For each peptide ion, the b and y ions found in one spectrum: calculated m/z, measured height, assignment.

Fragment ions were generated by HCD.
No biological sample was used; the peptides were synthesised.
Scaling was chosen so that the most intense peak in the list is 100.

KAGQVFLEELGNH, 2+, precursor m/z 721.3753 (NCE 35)
156.077; 100 (y1),
200.139; 10 (b2),
257.161; 6 (b3),
270.120; 22 (y2),
327.141; 34 (y3),
385.219; 6 (b4),
437.245; 1 (b8^2),
440.225; 25 (y4),
484.288; 16 (b5),
501.766; 1 (b9^2),
569.268; 12 (y5),
631.356; 11 (b6),
657.328; 2 (y12^2),
698.310; 13 (y6),
744.440; 8 (b7),
811.394; 15 (y7),
873.483; 8 (b8),
958.463; 19 (y8),
1002.525; 11 (b9),
1057.531; 8 (y9),
1115.609; 5 (b10),
1172.631; 3 (b11),
1242.611; 7 (y11),
1286.674; 4 (b12),
1313.648; 4 (y12)

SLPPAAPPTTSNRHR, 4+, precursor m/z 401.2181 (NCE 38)
175.119; 100 (y1),
201.123; 10 (b2),
312.178; 12 (y2),
335.181; 4 (y5^2),
385.704; 3 (y6^2),
436.228; 7 (y7^2),
466.266; 2 (b5),
484.755; 31 (y8^2),
533.281; 16 (y9^2),
537.303; 3 (b6),
568.800; 4 (y10^2),
604.318; 13 (y11^2),
832.456; 12 (b9)

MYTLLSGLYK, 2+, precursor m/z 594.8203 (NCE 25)
147.113; 3 (y1),
295.111; 38 (b2),
310.176; 5 (y2),
396.159; 19 (b3),
397.245; 1 (y7^2),
423.260; 1 (y3),
447.768; 3 (y8^2),
480.282; 8 (y4),
509.243; 4 (b4),
529.300; 3 (y9^2),
567.314; 28 (y5),
622.327; 2 (b5),
680.398; 37 (y6),
709.359; 1 (b6),
766.380; 1 (b7),
793.482; 28 (y7),
879.464; 1 (b8),
894.529; 100 (y8),
1042.528; 1 (b9),
1057.593; 19 (y9)

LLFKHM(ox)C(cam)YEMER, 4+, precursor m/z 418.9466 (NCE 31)
175.119; 60 (y1),
218.105; 3 (y3^2),
227.175; 21 (b2),
304.162; 70 (y2),
316.159; 2 (b7^3),
374.244; 2 (b3),
435.202; 100 (y3),
473.736; 5 (b7^2),
482.870; 4 (y10^3),
520.565; 2 (y11^3),
555.267; 2 (b8^2),
564.245; 21 (y4),
586.220; 5 (y8^2),
619.788; 4 (b9^2),
650.268; 3 (y9^2),
723.802; 4 (y10^2),
727.308; 3 (y5),
786.433; 2 (b6),
887.339; 3 (y6)

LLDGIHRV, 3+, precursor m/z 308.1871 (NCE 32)
118.086; 1 (y1),
206.127; 31 (y3^2),
227.175; 1 (b2),
262.669; 6 (y4^2),
274.187; 23 (y2),
291.180; 14 (y5^2),
348.693; 9 (y6^2),
411.246; 100 (y3),
524.330; 11 (y4),
581.352; 69 (y5),
696.379; 56 (y6)

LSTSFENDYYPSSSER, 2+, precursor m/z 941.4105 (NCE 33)
175.119; 12 (y1),
201.123; 6 (b2),
304.162; 3 (y2),
391.194; 3 (y3),
478.226; 3 (y4),
565.258; 7 (y5),
662.310; 100 (y6),
825.374; 38 (y7),
988.437; 34 (y8),
1103.464; 19 (y9),
1217.507; 27 (y10),
1346.550; 26 (y11),
1493.618; 13 (y12),
1580.650; 9 (y13)

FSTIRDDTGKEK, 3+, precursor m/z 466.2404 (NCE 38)
147.113; 82 (y1),
235.108; 16 (b2),
276.155; 49 (y2),
404.250; 7 (y3),
461.272; 15 (y4),
531.283; 18 (y9^2),
561.283; 12 (b10^2),
562.320; 31 (y5),
581.807; 59 (y10^2),
625.323; 100 (y11^2),
677.346; 10 (y6),
792.373; 10 (y7),
835.394; 10 (b7)